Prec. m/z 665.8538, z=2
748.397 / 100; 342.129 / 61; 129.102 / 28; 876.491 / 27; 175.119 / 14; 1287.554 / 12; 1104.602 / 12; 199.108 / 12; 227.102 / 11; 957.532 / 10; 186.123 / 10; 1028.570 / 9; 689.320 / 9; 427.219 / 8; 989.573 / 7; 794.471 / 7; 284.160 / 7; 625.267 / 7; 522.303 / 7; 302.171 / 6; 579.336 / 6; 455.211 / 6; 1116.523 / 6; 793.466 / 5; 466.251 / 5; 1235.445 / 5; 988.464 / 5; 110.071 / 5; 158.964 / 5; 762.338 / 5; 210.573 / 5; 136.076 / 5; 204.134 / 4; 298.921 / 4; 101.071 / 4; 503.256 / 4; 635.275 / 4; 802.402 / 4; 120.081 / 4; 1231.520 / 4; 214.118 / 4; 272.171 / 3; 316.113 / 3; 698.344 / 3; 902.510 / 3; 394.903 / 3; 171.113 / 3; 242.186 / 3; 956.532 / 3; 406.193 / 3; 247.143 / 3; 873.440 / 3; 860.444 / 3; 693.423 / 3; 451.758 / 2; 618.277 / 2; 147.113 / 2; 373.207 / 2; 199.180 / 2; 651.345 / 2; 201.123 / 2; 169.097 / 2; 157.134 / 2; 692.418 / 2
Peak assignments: 175.119: y1 +R, 522.303: y4 +FSI, 651.345: y5 +E, 748.397: y6 +P, 876.491: y7 +K, 989.573: y8 +I, 1104.602: y9 +D, 227.102: b2 +(+26.02)-AE, 342.129: b3 +D, 455.211: b4 +I, 199.108: a2, 427.219: a4, 201.123: int. SI, 242.186: int. IK, 120.081: imm(F)
Rank 1: (+26.02)-AEDIKPEFSIR
P(correct): 85%
PTMs: an acetaldehyde adduct on the N-terminus; Bonds covered: 7 of 10; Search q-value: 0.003; Protein match: YNCE-like beta-propeller domain-containing protein (NCAV_0415, A0A2K5APS5); Residues: 442-452; Taxon: Candidatus Nitrosocaldus

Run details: The sample originates from Candidatus Nitrosocaldus cavascurensis. Conditions of this sample: material: cell membrane fraction; medium: freshwater medium with 1 mM ammonium chloride and 1 mM pyruvate; setting: bioreactor batch culture at 68 °C, pH 7.0; extract: n-dodecyl-beta-D-maltoside solubilized membrane proteins, blue-native PAGE gel bands. The peptides result from digestion with trypsin. Measurements were performed with Q Exactive HF as the instrument. The peak lists were processed by MaxQuant, which moves fragments of known charge to their 1+ m/z.